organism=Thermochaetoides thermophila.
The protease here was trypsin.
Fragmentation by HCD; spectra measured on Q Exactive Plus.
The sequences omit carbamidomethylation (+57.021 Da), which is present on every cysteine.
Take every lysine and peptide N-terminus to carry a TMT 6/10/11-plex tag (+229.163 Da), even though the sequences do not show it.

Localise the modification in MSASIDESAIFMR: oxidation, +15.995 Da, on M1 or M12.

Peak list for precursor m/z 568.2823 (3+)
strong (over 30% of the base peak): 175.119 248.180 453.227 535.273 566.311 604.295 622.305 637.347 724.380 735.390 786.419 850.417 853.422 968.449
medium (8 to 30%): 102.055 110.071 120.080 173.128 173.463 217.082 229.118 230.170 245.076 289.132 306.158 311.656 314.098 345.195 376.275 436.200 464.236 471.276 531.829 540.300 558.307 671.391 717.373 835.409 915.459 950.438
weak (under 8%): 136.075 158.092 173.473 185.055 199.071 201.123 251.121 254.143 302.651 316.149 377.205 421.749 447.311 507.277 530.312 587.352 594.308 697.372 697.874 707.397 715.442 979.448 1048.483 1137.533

y4 at 566.311, b4 at 622.305 and y6 at 724.380 will fit M1 but will not fit M12. The modification is located at M1, i.e. M[Oxidation]SASIDESAIFMR.

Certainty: very strong, 99%
Explained peaks: 102.055 imm. E, 120.080 imm. F, 158.092 y1-NH3, 173.128 int. SI-CO, 175.119 y1, 199.071 int. ES-H2O, 201.123 int. SI, 217.082 int. ES, 229.118 int. ID, 230.170 cleaved tag, 245.076 int. DE, 289.132 y2-NH3, 306.158 y2, 316.149 int. SID, 377.205 b1, 436.200 y3-NH3, 453.227 y3, 464.236 b2, 471.276 b3-CH4SO, 507.277 a3, 535.273 b3, 558.307 b4-CH4SO, 566.311 y4, 594.308 a4, 604.295 b4-H2O, 622.305 b4, 637.347 y5, 671.391 b5-CH4SO, 707.397 a5, 717.373 b5-H2O, 724.380 y6, 735.390 b5, 786.419 b6-CH4SO, 835.409 y7-H2O, 850.417 b6, 853.422 y7, 915.459 b7-CH4SO, 950.438 y8-H2O, 968.449 y8, 1048.483 b8-H2O, 1137.533 b9